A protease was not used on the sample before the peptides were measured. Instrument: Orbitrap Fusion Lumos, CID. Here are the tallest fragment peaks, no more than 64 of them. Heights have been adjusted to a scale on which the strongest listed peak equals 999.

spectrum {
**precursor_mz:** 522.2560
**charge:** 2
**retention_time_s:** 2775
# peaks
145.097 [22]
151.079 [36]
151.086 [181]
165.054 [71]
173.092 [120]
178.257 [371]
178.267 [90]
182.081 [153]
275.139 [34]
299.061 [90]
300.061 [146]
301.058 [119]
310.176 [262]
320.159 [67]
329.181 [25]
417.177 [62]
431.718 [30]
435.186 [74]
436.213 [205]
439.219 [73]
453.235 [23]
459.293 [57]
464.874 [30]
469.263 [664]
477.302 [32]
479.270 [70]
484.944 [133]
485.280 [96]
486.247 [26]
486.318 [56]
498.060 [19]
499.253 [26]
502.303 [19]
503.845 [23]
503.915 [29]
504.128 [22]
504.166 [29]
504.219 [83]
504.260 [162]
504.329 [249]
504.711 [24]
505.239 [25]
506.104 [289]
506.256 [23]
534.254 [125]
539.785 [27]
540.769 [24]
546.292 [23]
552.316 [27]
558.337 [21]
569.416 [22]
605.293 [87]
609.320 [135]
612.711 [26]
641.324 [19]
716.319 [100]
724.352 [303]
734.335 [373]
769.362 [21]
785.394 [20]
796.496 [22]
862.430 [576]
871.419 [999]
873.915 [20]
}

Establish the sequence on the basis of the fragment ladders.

The precursor has m/z 522.2560 and charge 2+, which gives a neutral mass of 1042.497 Da.

The y ladder begins at 19.018 (water plus a proton) and is read from the C-terminus:
y1 182.081: +163.063 = Y
y2 310.176: +128.095 = K
y3 439.219: +129.043 = E
y5 609.320: +170.101 = possibly A + V, or G + L/I
y6 724.352: +115.032 = D
y7 871.419: +147.067 = F
Step from the final y ion to the whole peptide (MH+): 172.09 = possibly A + T

b series, N-terminal residue first, counted from a proton (1.007):
b2 173.092: +172.085 = possibly A + T
b3 320.159: +147.067 = F
b4 435.186: +115.027 = D
b5 534.254: +99.068 = V
b6 605.293: +71.039 = A
b7 734.335: +129.042 = E
b8 862.430: +128.095 = K
From the final b ion to the full peptide (MH+, water subtracted): 163.06 = Y

So far the sequence reads {172.085}FDVAEKY, with masses in place of the unread parts.

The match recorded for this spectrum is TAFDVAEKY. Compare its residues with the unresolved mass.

TA weighs 172.085, for the gap of 172.085.
Total: 1042.497 Da calculated, 1042.497 Da from the precursor.

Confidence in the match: 99%
Labelled peaks:
182.081 → y1
310.176 → y2
439.219 → y3
609.320 → y5
724.352 → y6
871.419 → y7
436.213 → y7++
173.092 → b2
320.159 → b3
435.186 → b4
534.254 → b5
605.293 → b6
734.335 → b7
862.430 → b8
431.718 → b8++
417.177 → b4-H2O
716.319 → b7-H2O
145.097 → a2
329.181 → internal-AEK